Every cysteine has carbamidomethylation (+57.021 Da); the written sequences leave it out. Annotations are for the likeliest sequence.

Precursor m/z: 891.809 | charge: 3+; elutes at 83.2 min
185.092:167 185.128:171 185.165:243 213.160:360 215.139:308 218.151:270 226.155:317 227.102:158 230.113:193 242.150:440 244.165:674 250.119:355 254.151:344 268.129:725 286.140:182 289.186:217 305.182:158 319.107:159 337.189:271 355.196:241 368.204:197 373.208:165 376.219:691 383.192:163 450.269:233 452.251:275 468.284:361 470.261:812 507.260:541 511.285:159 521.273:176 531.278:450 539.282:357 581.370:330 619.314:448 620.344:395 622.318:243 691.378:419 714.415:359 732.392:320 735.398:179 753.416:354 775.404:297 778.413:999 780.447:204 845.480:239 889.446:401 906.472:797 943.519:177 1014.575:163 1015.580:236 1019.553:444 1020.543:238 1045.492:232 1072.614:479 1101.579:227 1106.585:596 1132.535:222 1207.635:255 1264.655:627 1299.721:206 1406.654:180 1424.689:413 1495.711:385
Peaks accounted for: {"y8": 778.413, "b5": 470.261, "y9": 906.472, "internal PST-H2O": 268.129, "y4": 376.219, "y13": 1264.655, "y11": 1106.585, "y5": 507.260, "y10": 1019.553, "internal IQ": 242.150, "y7": 691.378, "y14": 1424.689, "y9-NH3": 889.446, "y6": 620.344, "y15": 1495.711, "internal PGVTL": 468.284, "internal PSTPGV": 539.282, "internal PGV": 254.151, "internal PGVTLI": 581.370, "internal TL": 215.139, "b5-H2O": 452.251, "y7-H2O^2+": 337.189, "y2": 218.151, "y12": 1207.635, "internal TPGV": 355.196, "y3": 289.186, "internal SAA": 230.113, "internal PST": 286.140, "b2": 185.128, "internal PS": 185.092, "internal PSTP": 383.192, "internal CGT": 319.107}
Putative IDs:
* LAPSTPGVTLIQACGTSLQSALMSAAK 90%
Mods: only the fixed ones; Molecular formula: C114H197N31O38S2; Source protein: Acetyl-CoA C-acetyltransferase (SAMN04488557_4120, A0A1I7NWQ4); Measured neutral mass: 2672.405 Da; Stretches of unproven order: L1-A2, P3-T5, P6-Q12, A26-K27

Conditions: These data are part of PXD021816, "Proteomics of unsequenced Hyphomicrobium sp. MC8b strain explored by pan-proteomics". organism=Hyphomicrobium sp. MC8b. Experimental condition: strain: MC8b; material: cells; medium: mineral minimal medium; time: exponential phase; genome: PRJEB40967. Proteolysis: trypsin. Tandem mass spectra were obtained on Q Exactive HF.